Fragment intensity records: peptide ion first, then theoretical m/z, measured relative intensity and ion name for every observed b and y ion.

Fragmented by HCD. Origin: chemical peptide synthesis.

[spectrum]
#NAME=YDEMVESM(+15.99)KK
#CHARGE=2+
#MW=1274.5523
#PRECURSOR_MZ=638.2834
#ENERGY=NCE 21
m/z 147.113 I 0.100 y1
m/z 279.098 I 0.367 b2
m/z 408.140 I 0.450 b3
m/z 422.243 I 0.050 y3
m/z 434.717 I 0.033 y7++
m/z 499.238 I 1.000 y8++
m/z 509.275 I 0.250 y4
m/z 539.181 I 0.233 b4
m/z 556.752 I 0.317 y9++
m/z 737.386 I 0.517 y6
m/z 767.292 I 0.067 b6
m/z 868.427 I 0.300 y7
m/z 997.469 I 0.200 y8
m/z 1112.496 I 0.083 y9
m/z 1129.454 I 0.050 b9

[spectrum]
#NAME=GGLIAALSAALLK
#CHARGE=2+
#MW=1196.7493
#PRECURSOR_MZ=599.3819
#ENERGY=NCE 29
m/z 147.113 I 0.090 y1
m/z 228.134 I 0.500 b3
m/z 260.197 I 0.070 y2
m/z 341.218 I 0.190 b4
m/z 373.281 I 0.060 y3
m/z 412.255 I 0.140 b5
m/z 444.318 I 0.070 y4
m/z 483.293 I 0.240 b6
m/z 485.818 I 0.070 y10++
m/z 515.355 I 0.260 y5
m/z 596.377 I 0.110 b7
m/z 602.387 I 0.550 y6
m/z 683.409 I 0.070 b8
m/z 715.471 I 0.320 y7
m/z 786.508 I 0.530 y8
m/z 825.483 I 0.020 b10
m/z 857.545 I 1.000 y9
m/z 938.567 I 0.020 b11
m/z 970.630 I 0.150 y10
m/z 1051.651 I 0.010 b12

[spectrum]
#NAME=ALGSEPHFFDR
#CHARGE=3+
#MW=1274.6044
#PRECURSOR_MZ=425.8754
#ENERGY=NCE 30
m/z 175.119 I 0.200 y1
m/z 185.128 I 0.160 b2
m/z 242.150 I 0.010 b3
m/z 290.146 I 0.030 y2
m/z 361.174 I 0.370 y5++
m/z 409.701 I 1.000 y6++
m/z 437.214 I 0.140 y3
m/z 474.222 I 0.020 y7++
m/z 517.738 I 0.060 y8++
m/z 546.249 I 0.580 y9++
m/z 584.283 I 0.470 y4
m/z 602.791 I 0.060 y10++
m/z 721.342 I 0.200 y5
m/z 818.394 I 0.550 y6
m/z 947.437 I 0.030 y7

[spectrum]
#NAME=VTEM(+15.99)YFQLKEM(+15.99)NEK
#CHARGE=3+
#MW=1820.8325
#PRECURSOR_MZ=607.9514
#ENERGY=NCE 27
m/z 147.113 I 0.040 y1
m/z 201.123 I 0.380 b2
m/z 330.166 I 0.020 b3
m/z 390.198 I 0.020 y3
m/z 397.689 I 0.040 y6++
m/z 454.231 I 0.040 y7++
m/z 477.201 I 0.020 b4
m/z 518.261 I 0.070 y8++
m/z 537.234 I 0.040 y4
m/z 591.795 I 0.190 y9++
m/z 640.265 I 0.020 b5
m/z 666.276 I 0.080 y5
m/z 673.326 I 0.370 y10++
m/z 746.844 I 0.480 y11++
m/z 794.371 I 0.080 y6
m/z 811.365 I 1.000 y12++
m/z 861.889 I 0.820 y13++
m/z 907.455 I 0.050 y7
m/z 1035.514 I 0.020 y8
m/z 1182.582 I 0.020 y9
m/z 1345.646 I 0.010 y10